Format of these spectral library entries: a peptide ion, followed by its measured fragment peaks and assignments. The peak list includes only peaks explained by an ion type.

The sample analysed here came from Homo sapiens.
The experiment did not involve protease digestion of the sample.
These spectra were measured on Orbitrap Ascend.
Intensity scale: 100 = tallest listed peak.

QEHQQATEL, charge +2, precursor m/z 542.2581
- 110.071[32] = Imm-H
- 132.102[19] = y1
- 203.103[22] = internal TE-CO
- 213.087[13] = internal TE-H2O
- 231.098[26] = internal TE
- 243.134[82] = y2-H2O
- 249.099[9] = internal EH-H2O
- 267.109[23] = internal EH
- 317.635[7] = b5-NH3++
- 377.153[9] = b3-H2O
- 395.170[17] = b3
- 403.679[2] = b7-NH3++
- 467.705[27] = b8-H2O++
- 523.227[23] = b4
- 633.277[10] = b5-H2O
- 634.259[29] = b5-NH3
- 651.285[10] = b5
- 705.299[29] = b6-NH3
- 722.323[45] = b6
- 805.361[100] = b7-H2O
- 806.350[19] = b7-NH3
- 823.370[77] = b7
- 934.407[17] = b8-H2O
- 952.418[92] = b8
Match confidence: firm, 99%

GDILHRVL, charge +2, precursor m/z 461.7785
- 110.071[4] = Imm-H
- 132.102[7] = y1
- 173.056[2] = b2
- 231.170[6] = y2
- 258.145[5] = a3
- 286.140[8] = b3
- 387.272[14] = y3
- 407.249[2] = internal LHR
- 433.269[2] = y7++
- 508.292[2] = a5
- 524.331[100] = y4
- 536.285[3] = b5
- 637.415[88] = y5
- 692.383[23] = b6
- 750.500[35] = y6
- 791.452[8] = b7
- 922.547[62] = precursor
Match confidence: firm, 99%

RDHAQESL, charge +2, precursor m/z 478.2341
- 110.071[21] = Imm-H
- 219.135[20] = y2
- 272.137[10] = b2
- 369.170[49] = b6++
- 409.194[26] = b3
- 412.686[25] = b7++
- 452.239[18] = a4
- 480.232[39] = b4
- 608.293[100] = b5
- 737.333[26] = b6
Match confidence: firm, 98%

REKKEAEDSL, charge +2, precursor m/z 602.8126
- 542.340[1] = b4
- 671.383[1] = b5
- 871.465[6] = b7
- 968.484[2] = b8-H2O
- 986.491[15] = b8
- 1055.511[3] = b9-H2O
- 1073.522[11] = b9
- 1204.617[100] = precursor
Match confidence: firm, 99%

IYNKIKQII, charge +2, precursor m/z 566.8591
- 132.102[5] = y1
- 136.076[36] = Imm-Y
- 245.186[10] = y2
- 249.160[54] = a2
- 277.155[10] = b2
- 355.235[4] = y3-H2O
- 356.231[3] = internal NKI
- 373.245[3] = y3
- 391.197[4] = b3
- 435.763[2] = b7-H2O++
- 436.256[9] = b7-NH3++
- 483.329[3] = y4-H2O
- 510.316[16] = y8++
- 519.294[6] = b4
- 558.344[4] = precursor-NH3++
- 614.367[4] = b5-H2O
- 614.426[5] = y5
- 632.377[9] = b5
- 742.519[9] = y6
- 760.477[4] = b6
- 856.563[52] = y7
- 860.532[3] = a7
- 870.519[9] = b7-H2O
- 871.509[22] = b7-NH3
- 888.533[58] = b7
- 973.620[28] = a8
- 1001.609[31] = b8
- 1002.597[3] = y8-NH3
- 1019.626[18] = y8
- 1132.708[100] = precursor
Match confidence: firm, 99%